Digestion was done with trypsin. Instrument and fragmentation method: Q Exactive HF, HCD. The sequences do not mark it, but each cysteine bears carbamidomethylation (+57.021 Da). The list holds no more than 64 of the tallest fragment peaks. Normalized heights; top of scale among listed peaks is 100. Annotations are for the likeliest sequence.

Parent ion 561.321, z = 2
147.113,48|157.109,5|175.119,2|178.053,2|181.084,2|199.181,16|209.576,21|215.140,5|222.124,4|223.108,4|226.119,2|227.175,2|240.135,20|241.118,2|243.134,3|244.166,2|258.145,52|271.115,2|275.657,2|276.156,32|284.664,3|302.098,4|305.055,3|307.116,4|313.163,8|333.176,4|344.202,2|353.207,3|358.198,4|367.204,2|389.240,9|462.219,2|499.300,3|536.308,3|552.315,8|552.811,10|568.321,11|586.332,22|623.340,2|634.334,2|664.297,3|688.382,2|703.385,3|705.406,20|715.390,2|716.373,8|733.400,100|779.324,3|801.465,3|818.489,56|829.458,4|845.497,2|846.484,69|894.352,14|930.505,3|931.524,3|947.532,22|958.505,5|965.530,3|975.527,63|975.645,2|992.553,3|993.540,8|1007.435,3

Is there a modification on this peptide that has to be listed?
None to report.

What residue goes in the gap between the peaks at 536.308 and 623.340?
The spacing of 87.032 matches serine (S), whose residue mass is 87.032.

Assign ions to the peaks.
y1: 147.113
LT internal: 215.140
IE internal: 243.134
y2-H2O: 258.145
y2: 276.156
b5-H2O(2+): 284.664
b6-H2O(2+): 358.198
b6(2+): 367.204
y3: 389.240
b4: 499.300
y4: 536.308
prec-H2O(2+): 552.315
prec-NH3(2+): 552.811
b5-H2O: 568.321
b5: 586.332
y5: 623.340
a6: 705.406
b6-H2O: 715.390
b6-NH3: 716.373
b6: 733.400
a7: 818.489
b7-NH3: 829.458
b7: 846.484
a8: 947.532
b8-NH3: 958.505
y8: 965.530
b8: 975.527

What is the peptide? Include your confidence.
1) RQLTSFIEK, probability 99%

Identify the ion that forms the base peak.
The ion at m/z 733.400 is b6, corresponding to the first 6 residues (RQLTSF), charge 1+.

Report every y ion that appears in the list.
y1, y2, y3, y4, y5 and y8.

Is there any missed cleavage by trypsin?
Count: 1. Location: after R1.